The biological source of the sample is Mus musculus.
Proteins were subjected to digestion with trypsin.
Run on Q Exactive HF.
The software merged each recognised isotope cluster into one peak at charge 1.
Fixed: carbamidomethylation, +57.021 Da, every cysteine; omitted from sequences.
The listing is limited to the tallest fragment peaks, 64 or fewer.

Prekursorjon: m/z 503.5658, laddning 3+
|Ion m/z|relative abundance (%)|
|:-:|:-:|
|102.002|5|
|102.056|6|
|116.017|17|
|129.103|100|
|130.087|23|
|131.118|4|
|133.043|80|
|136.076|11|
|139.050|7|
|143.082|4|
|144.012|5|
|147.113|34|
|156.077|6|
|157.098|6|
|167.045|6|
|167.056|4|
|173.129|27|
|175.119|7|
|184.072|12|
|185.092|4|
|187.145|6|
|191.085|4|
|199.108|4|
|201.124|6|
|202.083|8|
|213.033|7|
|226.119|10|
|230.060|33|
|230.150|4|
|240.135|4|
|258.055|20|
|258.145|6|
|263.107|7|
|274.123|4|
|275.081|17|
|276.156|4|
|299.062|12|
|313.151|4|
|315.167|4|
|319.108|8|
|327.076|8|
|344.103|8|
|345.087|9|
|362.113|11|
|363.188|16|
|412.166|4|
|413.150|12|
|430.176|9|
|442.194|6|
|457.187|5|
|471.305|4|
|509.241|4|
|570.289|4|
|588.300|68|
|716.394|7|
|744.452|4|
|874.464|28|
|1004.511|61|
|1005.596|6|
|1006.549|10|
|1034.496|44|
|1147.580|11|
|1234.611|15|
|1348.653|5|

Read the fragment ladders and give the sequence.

With m/z 503.5658 and charge 3+, the precursor has a neutral mass of 1507.676 Da.

The y series goes from the C-terminus, and its starting value is water plus a proton (19.018):
y1 147.113: +128.095 = K
y2 276.156: +129.043 = E
y3 363.188: +87.032 = S
y5 588.300: +225.112 = a gap (could be P + Q, in either order)
y6 716.394: +128.094 = K
y8 874.464: +158.070 = a gap (could be A + S, or G + T, in either order)
y9 1034.496: +160.032 = C(+57.02)
y10 1147.580: +113.084 = L/I
y11 1234.611: +87.031 = S
y12 1348.653: +114.042 = N
Final y -> MH+: 160.03 = C(+57.02)

b ions, from the N-terminus, starting at a proton (1.007):
b2 275.081: +274.074 = a gap (could be C(+57.02) + N, in either order)
b3 362.113: +87.032 = S

These steps get as far as CNSLC(158.070 Da)K(225.112 Da)SEK, leaving the gaps open. Read L as L or I.

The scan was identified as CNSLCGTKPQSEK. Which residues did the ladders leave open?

158.070 Da is GT, whose residues add up to 158.069.
225.112 Da is PQ, whose residues add up to 225.111.
The peptide's calculated mass is 1507.676 Da.

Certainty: almost certain, 99%
Ions assigned: 147.113 y1, 276.156 y2, 363.188 y3, 588.300 y5, 716.394 y6, 874.464 y8, 1034.496 y9, 1147.580 y10, 1234.611 y11, 1348.653 y12, 275.081 b2, 362.113 b3, 129.103 y1-H2O, 130.087 y1-NH3, 258.145 y2-H2O, 570.289 y5-H2O, 509.241 y9-NH3²⁺, 258.055 b2-NH3, 344.103 b3-H2O, 345.087 b3-NH3, 457.187 b4-H2O, 133.043 a1, 173.129 int SL-CO, 184.072 int NS-H2O, 201.124 int SL, 202.083 int NS, 226.119 int PQ, 230.150 int TK, 274.123 int LC, 313.151 int PQS, 315.167 int NSL, 319.108 int CGT, 442.194 int PQSE, 102.056 imm(E)